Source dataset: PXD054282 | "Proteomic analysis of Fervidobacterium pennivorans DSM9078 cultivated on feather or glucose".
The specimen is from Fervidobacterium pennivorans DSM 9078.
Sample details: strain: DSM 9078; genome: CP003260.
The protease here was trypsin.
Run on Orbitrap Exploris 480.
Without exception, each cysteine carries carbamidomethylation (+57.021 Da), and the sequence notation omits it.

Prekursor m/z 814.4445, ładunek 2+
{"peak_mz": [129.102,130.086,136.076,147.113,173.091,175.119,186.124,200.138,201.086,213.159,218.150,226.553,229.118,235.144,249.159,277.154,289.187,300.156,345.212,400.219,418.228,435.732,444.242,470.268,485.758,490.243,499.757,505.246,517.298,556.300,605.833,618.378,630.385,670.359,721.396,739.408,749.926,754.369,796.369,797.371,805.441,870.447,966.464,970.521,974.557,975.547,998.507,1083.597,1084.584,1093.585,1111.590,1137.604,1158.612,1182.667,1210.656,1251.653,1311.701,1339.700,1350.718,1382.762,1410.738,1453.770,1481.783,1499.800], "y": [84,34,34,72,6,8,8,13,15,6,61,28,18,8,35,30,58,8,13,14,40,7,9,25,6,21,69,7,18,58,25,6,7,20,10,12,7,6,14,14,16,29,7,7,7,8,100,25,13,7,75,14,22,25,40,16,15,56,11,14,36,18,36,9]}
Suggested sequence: EAIRPTAMQIVEAAK
ID confidence: 99%
Modifications: none; Calculated mass: 1626.8763 Da; Mass error: -1.2 ppm; Share of listed intensity explained: 76%; Bonds covered: 11 of 14; Residues whose order the peaks leave open: I3-R4, P5-A7
Peak identities:
129.102 → y1-H2O
130.086 → y1-NH3
147.113 → y1
173.091 → a2
200.138 → y2-H2O
201.086 → b2
213.159 → IV internal
218.150 → y2
229.118 → VE internal
289.187 → y3
300.156 → VEA internal
400.219 → y4-H2O
418.228 → y4
435.732 → b8²⁺
470.268 → b4
499.757 → b9²⁺
517.298 → y5
556.300 → b10²⁺
605.833 → b11²⁺
630.385 → y6
670.359 → b12²⁺
721.396 → b7-H2O
739.408 → b7
749.926 → y14²⁺
805.441 → precursor-H2O²⁺
870.447 → b8
998.507 → b9
1083.597 → a10
1093.585 → b10-H2O
1111.590 → b10
1158.612 → y11
1182.667 → a11
1210.656 → b11
1311.701 → a12
1339.700 → b12
1410.738 → b13
1481.783 → b14